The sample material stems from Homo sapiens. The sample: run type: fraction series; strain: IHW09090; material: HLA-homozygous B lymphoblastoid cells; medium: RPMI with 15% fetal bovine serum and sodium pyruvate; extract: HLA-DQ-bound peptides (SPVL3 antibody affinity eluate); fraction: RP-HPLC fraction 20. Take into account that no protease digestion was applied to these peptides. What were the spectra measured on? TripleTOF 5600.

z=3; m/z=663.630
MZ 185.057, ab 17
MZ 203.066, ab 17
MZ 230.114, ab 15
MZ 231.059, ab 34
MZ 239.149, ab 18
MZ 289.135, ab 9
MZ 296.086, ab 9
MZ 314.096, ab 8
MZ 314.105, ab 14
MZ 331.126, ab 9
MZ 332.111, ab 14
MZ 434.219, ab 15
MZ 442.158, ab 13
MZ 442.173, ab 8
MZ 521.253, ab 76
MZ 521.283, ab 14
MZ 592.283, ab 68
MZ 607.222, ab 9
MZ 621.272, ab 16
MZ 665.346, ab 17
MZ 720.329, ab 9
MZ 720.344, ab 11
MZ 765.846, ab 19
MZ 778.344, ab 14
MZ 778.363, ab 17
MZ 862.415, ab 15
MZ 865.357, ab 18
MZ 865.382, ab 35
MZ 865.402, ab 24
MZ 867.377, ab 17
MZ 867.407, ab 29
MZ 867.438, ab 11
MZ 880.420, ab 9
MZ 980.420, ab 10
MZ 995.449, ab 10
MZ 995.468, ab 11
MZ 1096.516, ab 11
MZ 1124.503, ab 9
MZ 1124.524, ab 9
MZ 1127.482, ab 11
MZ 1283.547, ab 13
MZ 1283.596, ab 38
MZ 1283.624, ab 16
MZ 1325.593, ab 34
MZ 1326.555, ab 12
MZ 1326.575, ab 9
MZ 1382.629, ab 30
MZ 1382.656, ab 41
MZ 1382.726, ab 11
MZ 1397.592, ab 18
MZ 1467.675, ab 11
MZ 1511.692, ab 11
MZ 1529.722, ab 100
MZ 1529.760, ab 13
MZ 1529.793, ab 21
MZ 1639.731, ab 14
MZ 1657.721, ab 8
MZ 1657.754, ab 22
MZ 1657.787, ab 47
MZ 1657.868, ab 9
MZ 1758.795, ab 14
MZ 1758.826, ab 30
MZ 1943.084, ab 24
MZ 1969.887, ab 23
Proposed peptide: DDTQFVRFDSDAASQRM
Certainty: near certain
Not ruled out: none
Modifications: none
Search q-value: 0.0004
Protein: HLA class I histocompatibility antigen, A alpha chain (HLA-A, P04439)
Order not fixed by the main ion series: Q15-M17
Assigned peaks: {"203.066": "a2+", "230.114": "int. TQ", "231.059": "b2+", "289.135": "y2-NH3+", "314.096": "b3-H2O+", "332.111": "b3+", "434.219": "y3+", "442.158": "b4-H2O+", "521.253": "y4+", "592.283": "y5+", "778.344": "y7+", "862.415": "b7+", "865.382": "y8+", "980.420": "y9+", "1096.516": "a9+", "1124.503": "b9+", "1127.482": "y10+", "1283.596": "y11+", "1326.555": "b11+", "1382.656": "y12+", "1397.592": "b12+", "1511.692": "y13-H2O+", "1529.722": "y13+", "1657.787": "y14+", "1758.826": "y15+"}